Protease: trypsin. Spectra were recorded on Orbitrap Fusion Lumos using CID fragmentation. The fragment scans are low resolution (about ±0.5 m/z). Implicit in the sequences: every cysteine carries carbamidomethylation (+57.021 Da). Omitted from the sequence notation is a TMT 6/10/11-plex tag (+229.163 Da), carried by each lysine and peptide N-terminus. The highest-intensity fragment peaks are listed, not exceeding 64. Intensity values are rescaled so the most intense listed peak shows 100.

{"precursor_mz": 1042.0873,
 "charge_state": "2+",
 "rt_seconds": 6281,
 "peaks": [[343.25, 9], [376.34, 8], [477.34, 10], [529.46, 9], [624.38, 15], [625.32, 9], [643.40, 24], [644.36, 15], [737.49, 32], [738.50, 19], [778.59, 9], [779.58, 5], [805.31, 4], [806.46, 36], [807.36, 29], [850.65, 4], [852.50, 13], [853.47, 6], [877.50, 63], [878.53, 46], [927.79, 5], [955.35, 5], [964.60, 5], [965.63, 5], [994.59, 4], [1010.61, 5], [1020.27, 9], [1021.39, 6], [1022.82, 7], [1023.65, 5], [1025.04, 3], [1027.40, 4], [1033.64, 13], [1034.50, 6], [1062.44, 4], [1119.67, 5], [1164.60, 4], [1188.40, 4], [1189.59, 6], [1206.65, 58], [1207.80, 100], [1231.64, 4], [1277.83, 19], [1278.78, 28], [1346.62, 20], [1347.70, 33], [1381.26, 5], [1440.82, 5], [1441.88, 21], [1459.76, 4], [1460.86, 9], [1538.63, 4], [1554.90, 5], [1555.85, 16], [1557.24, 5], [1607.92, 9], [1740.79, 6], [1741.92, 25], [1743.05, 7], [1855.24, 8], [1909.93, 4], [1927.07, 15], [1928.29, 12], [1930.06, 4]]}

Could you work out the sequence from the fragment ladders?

Precursor at m/z 1042.0873 and 2+, hence neutral mass 2082.160 Da.

We read the y series from the C-terminus, starting from water plus a proton (19.018):
y1 376.34: +357.32 = K(+229.16)
y2 477.34: +101.00 = T
y3 624.38: +147.04 = F
y4 737.49: +113.11 = L/I
y5 852.50: +115.01 = D
y6 965.63: +113.13 = L/I
y ion 1206.65: +241.02 = a gap that may be L/I + Q (this step gives no order)
y ion 1277.83: +71.18 = A
y ion 1440.82: +162.99 = Y
y ion 1554.90: +114.08 = N
y ion 1740.79: +185.89 = W
Between the last y ion and the whole peptide (MH+): 342.38 = L/I with the terminal +229.16

b-ion ladder, read starting at the N-terminus, from a single proton (1.007):
b1 343.25: +342.24 = L/I with the terminal +229.16
b2 529.46: +186.21 = W
b3 643.40: +113.94 = N
b4 806.46: +163.06 = Y
b5 877.50: +71.04 = A
b ion 1231.64: +354.14 = a gap, left open
b ion 1346.62: +114.98 = D
b ion 1459.76: +113.14 = L/I
What is left from the last b ion to MH+ less water: 605.40 = a gap, left open

From these steps alone: LWNYA[241.02 Da]LDLFTK. Each L may be isoleucine.

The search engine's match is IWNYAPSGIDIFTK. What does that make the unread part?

241.02 Da is PSG, whose residues add up to 241.106.
Its calculated mass is 2082.156 Da, and the precursor gives 2082.160.

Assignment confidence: 99%
Peak labels: b(1) 343.25, y(1) 376.34, y(2) 477.34, b(2) 529.46, y(3) 624.38, b(3) 643.40, y(4) 737.49, y(4) isotope 738.50, b(4) 806.46, y(5) 852.50, y(5) isotope 853.47, b(5) 877.50, y(6) 965.63, y(9)-NH3 1189.59, y(9) 1206.65, b(9) 1231.64, y(10) 1277.83, b(10) 1346.62, y(11) 1440.82, b(11)-H2O 1441.88, b(11) 1459.76, y(12) 1554.90, y(13) 1740.79